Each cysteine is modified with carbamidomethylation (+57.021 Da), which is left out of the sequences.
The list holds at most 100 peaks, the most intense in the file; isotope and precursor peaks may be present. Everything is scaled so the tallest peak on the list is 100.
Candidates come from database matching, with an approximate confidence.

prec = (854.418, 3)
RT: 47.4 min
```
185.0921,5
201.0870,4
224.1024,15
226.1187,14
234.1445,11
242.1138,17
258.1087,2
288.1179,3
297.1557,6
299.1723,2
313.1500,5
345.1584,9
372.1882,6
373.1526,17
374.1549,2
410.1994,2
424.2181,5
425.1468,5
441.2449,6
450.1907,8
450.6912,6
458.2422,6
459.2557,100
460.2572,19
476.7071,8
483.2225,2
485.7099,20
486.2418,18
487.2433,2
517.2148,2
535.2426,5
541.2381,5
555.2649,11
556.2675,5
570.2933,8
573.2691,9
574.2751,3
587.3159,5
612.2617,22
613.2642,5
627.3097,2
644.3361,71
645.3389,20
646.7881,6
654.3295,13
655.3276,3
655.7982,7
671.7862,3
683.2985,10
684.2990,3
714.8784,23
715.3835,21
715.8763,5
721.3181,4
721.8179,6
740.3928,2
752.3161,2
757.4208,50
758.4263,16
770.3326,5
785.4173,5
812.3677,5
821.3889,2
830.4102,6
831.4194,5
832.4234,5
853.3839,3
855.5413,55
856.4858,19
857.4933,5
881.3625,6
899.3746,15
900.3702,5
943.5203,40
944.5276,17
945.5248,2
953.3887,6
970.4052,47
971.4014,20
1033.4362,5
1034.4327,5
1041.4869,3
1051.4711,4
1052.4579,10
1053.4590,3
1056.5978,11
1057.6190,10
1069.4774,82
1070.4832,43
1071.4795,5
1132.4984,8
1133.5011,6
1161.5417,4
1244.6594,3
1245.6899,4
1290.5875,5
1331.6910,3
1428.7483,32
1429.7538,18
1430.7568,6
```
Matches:
#1 AEAM[Oxidation]QEASEAVPSGMLSVLGQPQSK (confidence 90%)
Mods: oxidation on M4 | Chemical formula: C106H177N29O40S2 | Theoretical neutral mass: 2560.2149 Da | Matched intensity: 72% | Species: Homo sapiens | Neutral mass: 2560.232 Da
Explained peaks:
459.2557  y4
1069.4774  b11-CH4SO
644.3361  y6
757.4208  y7
970.4052  b10-CH4SO
1070.4832  b11-CH4SO M+1
943.5203  y9
1428.7483  y14
714.8784  y14^2
612.2617  b6-CH4SO
715.3835  y14^2 M+1
971.4014  b10-CH4SO M+1
645.3389  y6 M+1
460.2572  y4 M+1
856.4858  y8
1429.7538  y14 M+1
242.1138  internal PSG
373.1526  internal PSGM
944.5276  y9 M+1
758.4263  y7 M+1
899.3746  b9-CH4SO
224.1024  internal PSG-H2O
226.1187  internal QP
1056.5978  y10
234.1445  y2
683.2985  b7-CH4SO
573.2691  internal PSGMLS
570.2933  y5-NH3
441.2449  y4-H2O
1430.7568  y14 M+2
313.1500  internal PQS
587.3159  y5
857.4933  y8 M+1
770.3326  b8-CH4SO
900.3702  b9-CH4SO M+1
1071.4795  b11-CH4SO M+2
613.2642  b6-CH4SO M+1
185.0921  internal PS
201.0870  b2
288.1179  internal EAS
1331.6910  y13
684.2990  b7-CH4SO M+1
574.2751  internal PSGMLS M+1
1244.6594  y12
945.5248  y9 M+2
740.3928  y7-NH3
374.1549  internal PSGM M+1
483.2225  b5-CH4SO
627.3097  y6-NH3
299.1723  internal LGQ
258.1087  internal QE

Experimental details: Organism of origin: Homo sapiens. Protease for the digest: trypsin. MS/MS fragmentation: HCD.